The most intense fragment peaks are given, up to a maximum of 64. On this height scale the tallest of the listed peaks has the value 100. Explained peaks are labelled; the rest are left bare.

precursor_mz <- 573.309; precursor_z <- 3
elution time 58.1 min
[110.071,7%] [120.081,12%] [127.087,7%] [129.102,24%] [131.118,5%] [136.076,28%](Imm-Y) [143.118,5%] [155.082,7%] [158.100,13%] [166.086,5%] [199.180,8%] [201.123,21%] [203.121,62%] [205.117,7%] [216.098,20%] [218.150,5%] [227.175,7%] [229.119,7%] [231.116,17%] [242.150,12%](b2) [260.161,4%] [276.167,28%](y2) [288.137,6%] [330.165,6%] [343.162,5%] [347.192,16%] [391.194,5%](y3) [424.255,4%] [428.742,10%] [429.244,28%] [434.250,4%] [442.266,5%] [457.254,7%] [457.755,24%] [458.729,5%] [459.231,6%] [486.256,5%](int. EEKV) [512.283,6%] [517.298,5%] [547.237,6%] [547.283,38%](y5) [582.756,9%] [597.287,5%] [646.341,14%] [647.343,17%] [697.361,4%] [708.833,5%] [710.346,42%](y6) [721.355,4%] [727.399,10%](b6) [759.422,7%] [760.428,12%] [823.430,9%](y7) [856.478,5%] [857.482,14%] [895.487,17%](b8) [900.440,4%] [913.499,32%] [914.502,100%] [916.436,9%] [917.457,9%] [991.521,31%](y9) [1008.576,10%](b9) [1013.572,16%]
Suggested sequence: LQEEKVPAIYGVDTR (confident, 99%)
Mods: none
Chemical formula: C76H124N20O25
Calculated monoisotopic mass: 1716.9046 Da
Intensity explained: 26%
Cleavages seen: 7 of 14
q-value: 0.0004
Precursor neutral mass: 1716.905 Da

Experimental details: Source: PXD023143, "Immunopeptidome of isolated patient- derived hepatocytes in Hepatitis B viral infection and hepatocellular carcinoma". Source species: Homo sapiens. Experimental condition: extract: HLA-I bound peptides (immunoprecipitation). There was no protease digestion in this experiment. The instrument was Orbitrap Fusion Lumos, and the fragmentation method was HCD.